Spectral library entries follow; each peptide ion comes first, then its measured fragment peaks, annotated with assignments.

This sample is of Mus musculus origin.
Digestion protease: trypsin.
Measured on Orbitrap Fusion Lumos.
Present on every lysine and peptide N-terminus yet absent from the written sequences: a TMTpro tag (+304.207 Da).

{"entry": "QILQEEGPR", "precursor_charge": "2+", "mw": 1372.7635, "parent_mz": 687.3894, "mzs": [1213.630, 335.223, 329.192, 1212.629, 347.223, 361.239, 279.161, 433.271, 288.202, 458.234, 305.213, 1045.578, 175.119, 230.169, 546.355, 941.499, 451.318, 1309.806, 916.538, 255.144, 787.495, 659.439, 421.261, 1200.622, 828.415, 312.165, 1356.743, 321.208, 319.192, 136.075, 1196.607, 186.107, 1144.599, 863.530, 1241.627, 180.108, 715.337, 1245.648, 388.286, 110.071, 1199.626, 447.252, 885.458, 233.179, 236.172, 1141.586, 272.169, 405.278, 620.356, 1151.679, 158.092, 518.318, 170.101, 816.425, 501.807, 627.392, 869.304, 565.360, 765.212, 365.232, 332.079, 696.055, 757.424, 1070.571, 264.134, 247.108, 323.223, 112.086, 564.401, 151.124, 227.767, 1052.541, 248.171, 225.171, 144.113, 168.955, 154.759, 145.187, 180.003, 119.671, 114.299], "intensities": [100, 69, 51, 47, 46, 35, 26, 23, 21, 21, 19, 18, 17, 15, 15, 15, 15, 13, 13, 13, 13, 12, 12, 12, 12, 11, 10, 9, 9, 7, 7, 7, 7, 6, 6, 5, 5, 5, 5, 5, 5, 5, 5, 5, 5, 4, 4, 4, 4, 4, 4, 4, 4, 4, 4, 4, 4, 4, 4, 4, 4, 4, 4, 4, 4, 4, 4, 4, 4, 3, 3, 3, 3, 3, 3, 3, 3, 3, 3, 2, 2], "annotation": ["", "", "y3", "", "", "", "", "b1", "", "y4", "cleaved tag", "b6", "y1", "", "b2", "y8", "", "", "b5", "y2-NH3", "b4", "b3", "", "", "y7", "y3-NH3", "", "", "", "", "", "", "", "", "", "", "y6", "", "", "", "", "", "", "", "", "", "y2", "a1", "", "", "y1-NH3", "", "", "", "", "", "", "", "", "", "", "", "", "", "", "", "", "imm. R-NH3", "", "", "", "", "", "", "", "", "", "", "", "", ""]}
Confidence: 99%

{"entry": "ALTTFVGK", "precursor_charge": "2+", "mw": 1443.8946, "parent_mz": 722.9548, "mzs": [376.251, 508.341, 1284.763, 489.335, 937.566, 838.497, 607.409, 691.430, 230.170, 590.382, 305.214, 451.319, 754.477, 855.524, 820.488, 956.569, 1283.764, 1069.650, 1215.738, 348.257, 810.504, 529.399, 673.420, 994.585, 1140.688, 323.225, 232.176, 321.209, 388.287, 1269.766, 794.475, 562.386, 461.340, 1272.772, 572.371, 647.406, 1240.736, 515.344, 553.312, 211.143, 909.569, 928.484, 344.219, 120.080, 110.071, 352.219, 501.329, 183.149, 700.946, 1012.593, 259.093, 418.298, 175.118, 810.914, 304.231, 222.156, 162.925, 171.854, 251.063, 350.213, 208.105, 270.157, 110.355], "intensities": [100, 96, 77, 67, 62, 53, 50, 47, 46, 46, 46, 43, 40, 39, 33, 26, 25, 23, 22, 21, 19, 19, 17, 12, 11, 11, 10, 10, 10, 9, 8, 8, 8, 8, 8, 8, 8, 7, 7, 7, 7, 7, 6, 6, 6, 6, 6, 6, 6, 6, 5, 5, 5, 5, 5, 5, 4, 4, 4, 4, 4, 4, 4], "annotation": ["b1", "y2", "", "b2", "b6", "b5", "y3", "b4", "", "b3", "cleaved tag", "y1", "y4", "y5", "b5-H2O", "y6", "", "y7", "", "a1", "a5", "", "b4-H2O", "b7", "", "", "", "", "", "", "", "a3", "a2", "", "b3-H2O", "", "", "", "", "", "a6", "", "", "imm. F", "", "", "", "", "", "", "", "", "", "", "", "", "", "", "", "", "", "", ""]}
Confidence: 99%